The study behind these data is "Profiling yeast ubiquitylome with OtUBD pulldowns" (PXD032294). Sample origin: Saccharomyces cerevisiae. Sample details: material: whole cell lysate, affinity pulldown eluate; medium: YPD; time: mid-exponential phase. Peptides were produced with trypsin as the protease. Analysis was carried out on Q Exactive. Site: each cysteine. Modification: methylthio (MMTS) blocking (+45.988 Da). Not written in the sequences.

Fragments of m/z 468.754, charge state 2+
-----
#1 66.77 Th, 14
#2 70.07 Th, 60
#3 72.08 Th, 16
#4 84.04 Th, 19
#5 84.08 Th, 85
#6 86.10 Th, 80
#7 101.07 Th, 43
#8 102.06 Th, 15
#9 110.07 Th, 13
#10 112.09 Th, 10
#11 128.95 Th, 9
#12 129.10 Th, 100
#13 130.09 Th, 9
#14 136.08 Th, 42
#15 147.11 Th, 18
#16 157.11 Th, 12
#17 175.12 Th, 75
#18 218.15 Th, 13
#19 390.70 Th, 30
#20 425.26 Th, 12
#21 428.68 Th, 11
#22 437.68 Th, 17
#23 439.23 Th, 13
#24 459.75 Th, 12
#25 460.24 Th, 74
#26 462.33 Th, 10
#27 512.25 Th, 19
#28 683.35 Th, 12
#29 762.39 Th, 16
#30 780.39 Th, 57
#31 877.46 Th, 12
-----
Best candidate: RPEEHLR, probability 0.95
PTMs: none | Chemical formula: C39H65N15O12 | Matched intensity: 56% | Bonds covered: 4 of 6 | Source protein: rRNA biogenesis protein RRP5 (RRP5, Q05022) | Protein positions: 646-652 | Protein's organism: Saccharomyces cerevisiae | Observed mass: 935.493 Da
Explained peaks:
86.10 imm L/I
175.12 y1
460.24 precursor-17^2
70.07 imm P
780.39 y6
390.70 y6^2
512.25 b4
84.04 imm E-18
762.39 b6
102.06 imm E
110.07 imm H
157.11 y1-18
459.75 precursor-18^2
683.35 y5
425.26 y3
112.09 imm R-17